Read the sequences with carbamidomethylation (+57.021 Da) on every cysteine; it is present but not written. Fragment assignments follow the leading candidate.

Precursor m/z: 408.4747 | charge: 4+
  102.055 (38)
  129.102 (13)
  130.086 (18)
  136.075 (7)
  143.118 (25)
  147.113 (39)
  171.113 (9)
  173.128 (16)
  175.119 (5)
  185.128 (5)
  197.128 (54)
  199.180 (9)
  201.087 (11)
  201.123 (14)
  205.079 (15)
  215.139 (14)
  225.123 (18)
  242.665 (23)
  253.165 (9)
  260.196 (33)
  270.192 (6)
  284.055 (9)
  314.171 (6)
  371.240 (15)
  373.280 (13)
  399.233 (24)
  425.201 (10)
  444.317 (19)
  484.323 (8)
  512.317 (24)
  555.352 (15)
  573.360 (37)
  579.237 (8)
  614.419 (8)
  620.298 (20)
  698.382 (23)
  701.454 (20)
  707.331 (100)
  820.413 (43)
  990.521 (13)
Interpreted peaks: 147.11 (y1), 620.30 (y5), 707.33 (y6), 820.41 (y7), 990.52 (y9), 270.19 (b2), 399.23 (b3), 512.32 (b4), 698.38 (b6), 129.10 (y1-18), 130.09 (y1-17), 253.17 (b2-17), 371.24 (a3), 484.32 (a4), 143.12 (internal GL-28), 171.11 (internal GL), 173.13 (internal LS-28), 201.12 (internal LS), 102.06 (immonium E)
What it could be:
#1 IRELEGLLSSDRDK | very high, 99%
Modified residues: none
Monoisotopic mass: 1629.8686 Da
Precursor mass error: +0.7 ppm
Intensity explained: 57%
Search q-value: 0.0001
From protein: Lamin-B2 (lmnb2, B3DFN3)
Location: 315-328
Species: Danio rerio
Observed mass: 1629.870 Da
Order not fixed by the main ion series: I1-R2, S10-D13

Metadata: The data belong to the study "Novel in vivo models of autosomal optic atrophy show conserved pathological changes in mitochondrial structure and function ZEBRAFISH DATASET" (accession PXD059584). This one is from Danio rerio. Digest: trypsin. Spectra were acquired on Q Exactive. Charge deconvolution was applied to those fragments whose charge was readable.